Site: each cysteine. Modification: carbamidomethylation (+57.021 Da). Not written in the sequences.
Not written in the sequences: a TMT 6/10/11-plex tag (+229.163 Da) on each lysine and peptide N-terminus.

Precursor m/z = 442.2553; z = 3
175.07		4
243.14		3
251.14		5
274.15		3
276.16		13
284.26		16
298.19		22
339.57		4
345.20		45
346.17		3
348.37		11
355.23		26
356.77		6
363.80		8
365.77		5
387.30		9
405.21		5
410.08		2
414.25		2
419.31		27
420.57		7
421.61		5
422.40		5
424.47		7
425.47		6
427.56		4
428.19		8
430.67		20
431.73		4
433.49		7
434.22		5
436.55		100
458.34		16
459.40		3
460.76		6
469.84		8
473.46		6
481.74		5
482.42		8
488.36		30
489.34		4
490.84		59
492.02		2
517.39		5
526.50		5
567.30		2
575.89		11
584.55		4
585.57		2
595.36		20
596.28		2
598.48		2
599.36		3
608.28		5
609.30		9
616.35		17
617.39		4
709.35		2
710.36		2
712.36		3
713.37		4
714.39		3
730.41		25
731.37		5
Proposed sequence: DLHNQTLVR (0.99)
PTMs: only the fixed ones
Calculated mass: 1323.7462 Da
Precursor mass error: -1.6 ppm
Measured neutral mass: 1323.744 Da
Order taken from the database: none
Assigned peaks:
175.07	y1
274.15	y2
298.19	b3^2+
345.20	b1
355.23	b4^2+
365.77	y6^2+
387.30	y3
419.31	b5^2+
434.22	y7^2+
436.55	p-18^3+
458.34	b2
459.40	b2 13C
469.84	b6^2+
488.36	y4
489.34	y4 13C
490.84	y8^2+
575.89	b8^2+
595.36	b3
596.28	b3 13C
616.35	y5
617.39	y5 13C
709.35	b4
730.41	y6
731.37	y6 13C

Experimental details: Sample from Homo sapiens. Sample conditions: fraction: 18. Protease used: trypsin. Instrument: Orbitrap Fusion Lumos (fragmentation by CID). Fragment tolerance: 0.5 m/z.